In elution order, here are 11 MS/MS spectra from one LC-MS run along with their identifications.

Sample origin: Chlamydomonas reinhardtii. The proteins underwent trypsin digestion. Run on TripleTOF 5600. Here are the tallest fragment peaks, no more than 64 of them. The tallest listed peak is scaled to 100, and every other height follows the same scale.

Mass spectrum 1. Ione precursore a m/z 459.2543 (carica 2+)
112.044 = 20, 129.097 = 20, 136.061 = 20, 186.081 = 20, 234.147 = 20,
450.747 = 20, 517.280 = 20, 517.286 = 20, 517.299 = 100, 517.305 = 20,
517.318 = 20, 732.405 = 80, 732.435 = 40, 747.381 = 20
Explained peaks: 234.147: y2 +SK | 517.299: y5 +PSV | 732.435: y7 +SK | 450.747: parent-NH3++
ID: NASKPSVSK, fairly confident, 90%

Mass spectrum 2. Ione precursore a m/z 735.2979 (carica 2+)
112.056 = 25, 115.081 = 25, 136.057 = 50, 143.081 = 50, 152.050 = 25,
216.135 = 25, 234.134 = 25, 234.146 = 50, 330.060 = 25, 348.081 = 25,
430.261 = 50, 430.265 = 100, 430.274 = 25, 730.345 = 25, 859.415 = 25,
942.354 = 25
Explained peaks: 234.146: y2 +SK | 430.265: y4 +PV | 859.415: y8 | 143.081: b2 +AA | 216.135: y2-H2O | 942.354: b10-H3PO4
ID: AAADS[Phospho]DEDNAPVSK, fairly confident, 90%

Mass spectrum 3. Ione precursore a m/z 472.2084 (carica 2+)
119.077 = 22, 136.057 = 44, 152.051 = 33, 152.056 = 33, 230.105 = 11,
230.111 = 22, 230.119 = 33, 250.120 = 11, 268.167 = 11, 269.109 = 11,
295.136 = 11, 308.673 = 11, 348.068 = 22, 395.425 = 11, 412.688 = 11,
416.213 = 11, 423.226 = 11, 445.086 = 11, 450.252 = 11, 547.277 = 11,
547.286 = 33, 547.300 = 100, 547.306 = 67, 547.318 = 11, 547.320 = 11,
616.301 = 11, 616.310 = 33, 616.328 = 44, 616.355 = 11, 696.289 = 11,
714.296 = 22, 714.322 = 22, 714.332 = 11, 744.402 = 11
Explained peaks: 450.252: y3 +QFR | 547.300: y4 +P | 714.296: y5 +S[Phospho] | 230.111: b2 +TQ | 616.328: y5-H3PO4 | 696.289: y5-H2O
ID: TQS[Phospho]PQFR, fairly confident, 95%

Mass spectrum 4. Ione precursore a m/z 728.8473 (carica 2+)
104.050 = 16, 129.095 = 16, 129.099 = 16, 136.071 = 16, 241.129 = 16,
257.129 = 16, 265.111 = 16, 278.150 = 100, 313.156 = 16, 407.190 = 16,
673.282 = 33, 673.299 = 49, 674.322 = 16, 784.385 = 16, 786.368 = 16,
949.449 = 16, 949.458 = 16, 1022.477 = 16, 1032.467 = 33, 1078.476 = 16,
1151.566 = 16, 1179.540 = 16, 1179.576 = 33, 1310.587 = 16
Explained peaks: 278.150: y2 +MK | 407.190: y3 +E | 784.385: y6 +LYT | 673.282: b6 | 786.368: b7 +L | 949.449: b8 +Y | 1179.540: b10 +TE | 1310.587: b11 +M | 241.129: b2-NH3 | 1032.467: b9-H2O | 104.050: imm. M
ID: TREGNDLYTEMK, confident, 99%

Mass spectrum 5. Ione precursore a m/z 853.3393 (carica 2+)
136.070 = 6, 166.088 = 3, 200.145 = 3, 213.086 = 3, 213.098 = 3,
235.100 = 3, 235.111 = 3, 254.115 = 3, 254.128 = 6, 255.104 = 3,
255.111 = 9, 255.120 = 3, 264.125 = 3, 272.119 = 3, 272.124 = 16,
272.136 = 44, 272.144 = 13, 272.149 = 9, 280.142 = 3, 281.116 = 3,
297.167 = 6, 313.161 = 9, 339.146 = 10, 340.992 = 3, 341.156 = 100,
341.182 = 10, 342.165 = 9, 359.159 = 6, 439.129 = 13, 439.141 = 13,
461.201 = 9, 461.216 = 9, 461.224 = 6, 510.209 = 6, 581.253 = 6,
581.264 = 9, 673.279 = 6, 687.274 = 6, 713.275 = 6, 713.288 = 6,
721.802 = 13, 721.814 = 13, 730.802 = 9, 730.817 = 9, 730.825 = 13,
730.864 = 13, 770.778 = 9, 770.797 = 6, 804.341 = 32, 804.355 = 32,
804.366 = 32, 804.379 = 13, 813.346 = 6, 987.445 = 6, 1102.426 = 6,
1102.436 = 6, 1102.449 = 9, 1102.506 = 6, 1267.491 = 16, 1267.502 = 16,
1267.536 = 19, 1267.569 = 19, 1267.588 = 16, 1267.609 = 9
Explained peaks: 166.088: y1 +F | 281.116: y2 +D | 687.274: y6 | 1267.536: y11 | 272.136: b2 +RD | 439.129: b3 +S[Phospho] | 510.209: b8++ | 713.275: b12++ | 770.797: b13++ +D | 254.128: b2-H2O | 255.111: b2-NH3 | 341.156: b3-H3PO4 | 461.216: b8-H3PO4++ | 721.802: b13-H3PO4++ | 804.341: parent-H3PO4++
ID: RDS[Phospho]PPRDDYAGDDF, fairly confident, 90%

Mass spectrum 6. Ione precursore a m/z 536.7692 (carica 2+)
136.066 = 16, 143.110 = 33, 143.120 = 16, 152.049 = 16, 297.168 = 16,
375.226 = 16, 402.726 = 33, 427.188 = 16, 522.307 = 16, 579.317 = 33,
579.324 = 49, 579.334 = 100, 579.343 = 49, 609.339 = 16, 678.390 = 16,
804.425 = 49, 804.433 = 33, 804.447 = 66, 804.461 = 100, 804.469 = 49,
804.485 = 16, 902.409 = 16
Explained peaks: 522.307: y4 | 579.324: y5 +G | 678.390: y6 +V | 902.409: y8 +GS[Phospho] | 804.433: y8-H3PO4 | 402.726: y8-H3PO4++ | 143.120: a2
ID: GIGS[Phospho]VGFLSR, fairly confident, 90%

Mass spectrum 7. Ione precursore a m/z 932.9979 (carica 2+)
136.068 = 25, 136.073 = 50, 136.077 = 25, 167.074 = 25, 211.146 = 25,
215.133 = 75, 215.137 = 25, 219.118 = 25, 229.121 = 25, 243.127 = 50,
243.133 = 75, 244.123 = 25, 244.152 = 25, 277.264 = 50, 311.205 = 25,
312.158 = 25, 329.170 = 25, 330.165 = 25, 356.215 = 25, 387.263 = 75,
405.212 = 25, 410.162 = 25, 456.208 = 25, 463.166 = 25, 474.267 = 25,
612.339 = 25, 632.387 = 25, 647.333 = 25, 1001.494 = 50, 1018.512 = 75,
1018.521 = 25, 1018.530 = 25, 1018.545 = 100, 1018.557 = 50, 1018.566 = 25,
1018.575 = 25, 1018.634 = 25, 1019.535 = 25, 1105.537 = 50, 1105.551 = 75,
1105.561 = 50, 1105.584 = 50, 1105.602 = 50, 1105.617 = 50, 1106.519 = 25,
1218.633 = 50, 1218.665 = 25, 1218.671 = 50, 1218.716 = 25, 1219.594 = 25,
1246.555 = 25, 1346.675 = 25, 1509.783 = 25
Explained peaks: 1018.530: y8 | 1105.561: y9 +S | 1218.633: y10 +L | 1509.783: y12 +YQ | 243.133: b2 +EI | 356.215: b3 +L | 647.333: b5 +YQ | 612.339: y5-H2O | 1001.494: y8-NH3 | 1346.675: b11-NH3 | 215.137: a2 | 405.212: internal LYQ | 136.077: imm. Y
ID: EILYQLSPYQQDVIR, fairly confident, 90%

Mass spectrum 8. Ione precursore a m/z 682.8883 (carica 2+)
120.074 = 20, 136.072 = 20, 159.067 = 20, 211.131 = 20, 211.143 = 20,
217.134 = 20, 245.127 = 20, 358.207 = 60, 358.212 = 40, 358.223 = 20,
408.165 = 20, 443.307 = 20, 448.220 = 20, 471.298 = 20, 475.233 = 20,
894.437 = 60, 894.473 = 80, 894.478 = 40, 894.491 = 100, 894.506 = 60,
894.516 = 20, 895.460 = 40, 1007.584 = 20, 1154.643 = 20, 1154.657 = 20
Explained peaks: 894.473: y8 | 1154.643: y10 +FL | 211.143: b2 +LP | 358.212: b3 +F | 471.298: b4 +L | 358.207: y3-NH3
ID: LPFLPTYSASLR, fairly confident, 90%

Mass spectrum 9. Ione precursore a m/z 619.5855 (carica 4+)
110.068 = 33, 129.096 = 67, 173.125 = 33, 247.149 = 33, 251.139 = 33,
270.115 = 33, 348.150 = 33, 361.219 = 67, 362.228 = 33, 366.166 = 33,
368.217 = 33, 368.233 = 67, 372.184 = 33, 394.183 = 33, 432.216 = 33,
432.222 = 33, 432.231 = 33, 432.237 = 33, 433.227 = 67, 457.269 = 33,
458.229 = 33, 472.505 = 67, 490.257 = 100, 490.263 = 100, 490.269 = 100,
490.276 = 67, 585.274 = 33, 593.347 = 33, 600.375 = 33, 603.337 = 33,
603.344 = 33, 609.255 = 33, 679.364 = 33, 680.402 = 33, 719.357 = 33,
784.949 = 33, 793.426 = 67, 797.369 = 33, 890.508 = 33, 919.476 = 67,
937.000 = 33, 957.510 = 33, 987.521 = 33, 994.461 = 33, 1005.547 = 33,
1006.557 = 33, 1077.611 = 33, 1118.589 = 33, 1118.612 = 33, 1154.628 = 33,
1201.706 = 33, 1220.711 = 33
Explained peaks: 361.219: y3 +SVR | 490.263: y4 +E | 603.344: y5 +L | 890.508: y8 +LSS | 1118.612: y10 +LD | 784.949: y14++ | 432.231: b4 | 994.461: b10 | 987.521: y9-H2O | 368.233: b4-CH4SO | 593.347: b7-CH4SO
ID: KVGM[Oxidation]PAGSYSILHLDLSSLESVR, fairly confident, 90%

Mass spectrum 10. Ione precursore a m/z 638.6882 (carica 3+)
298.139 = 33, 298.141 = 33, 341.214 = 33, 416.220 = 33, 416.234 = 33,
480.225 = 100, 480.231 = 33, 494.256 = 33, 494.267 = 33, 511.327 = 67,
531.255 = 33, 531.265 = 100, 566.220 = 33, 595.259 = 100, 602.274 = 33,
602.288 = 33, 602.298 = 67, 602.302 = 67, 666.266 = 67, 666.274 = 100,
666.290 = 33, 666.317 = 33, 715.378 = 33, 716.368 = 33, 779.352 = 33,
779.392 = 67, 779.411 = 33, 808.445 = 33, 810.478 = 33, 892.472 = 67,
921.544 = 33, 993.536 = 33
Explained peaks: 480.225: y4 | 595.259: y5 +D | 666.290: y6 +A | 892.472: y8 +LL | 341.214: b3 +VLQ | 511.327: b5 +VA | 808.445: b8 +PEA | 921.544: b9 +L | 531.255: y5-CH4SO | 602.288: y6-CH4SO | 715.378: y7-CH4SO | 298.141: internal APE
ID: VLQVAPEALTLLADSAM[Oxidation]R, fairly confident, 90%

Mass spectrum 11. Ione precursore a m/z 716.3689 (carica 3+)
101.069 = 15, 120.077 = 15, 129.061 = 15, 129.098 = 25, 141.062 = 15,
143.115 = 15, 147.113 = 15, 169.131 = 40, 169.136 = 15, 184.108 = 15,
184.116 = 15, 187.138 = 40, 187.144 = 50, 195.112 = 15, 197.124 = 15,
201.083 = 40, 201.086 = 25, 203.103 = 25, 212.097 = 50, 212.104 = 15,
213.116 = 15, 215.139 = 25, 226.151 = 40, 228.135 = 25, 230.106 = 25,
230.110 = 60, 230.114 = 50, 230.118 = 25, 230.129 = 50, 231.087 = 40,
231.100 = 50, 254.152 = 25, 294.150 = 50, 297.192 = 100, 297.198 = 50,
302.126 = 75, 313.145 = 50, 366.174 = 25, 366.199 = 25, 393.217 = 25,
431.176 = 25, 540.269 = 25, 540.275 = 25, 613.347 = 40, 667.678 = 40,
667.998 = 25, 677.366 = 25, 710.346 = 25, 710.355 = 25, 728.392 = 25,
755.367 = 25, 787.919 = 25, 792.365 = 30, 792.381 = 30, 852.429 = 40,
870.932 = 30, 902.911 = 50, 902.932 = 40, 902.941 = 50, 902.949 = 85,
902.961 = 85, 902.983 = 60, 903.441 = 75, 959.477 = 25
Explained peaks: 147.113: y1 +K | 294.150: y2 +M[Oxidation] | 393.217: y3 +V | 540.275: y4 +F | 792.365: y6 +DH | 852.429: y14++ | 902.941: y15++ +T | 959.477: y16++ +I | 230.114: b3 +AGT | 613.347: y5-CH4SO | 212.104: b3-H2O | 755.367: b8-H2O | 101.069: a2 | 710.355: parent-H2O+++
ID: AGTITEAEVQELIDHFVM[Oxidation]K, fairly confident, 90%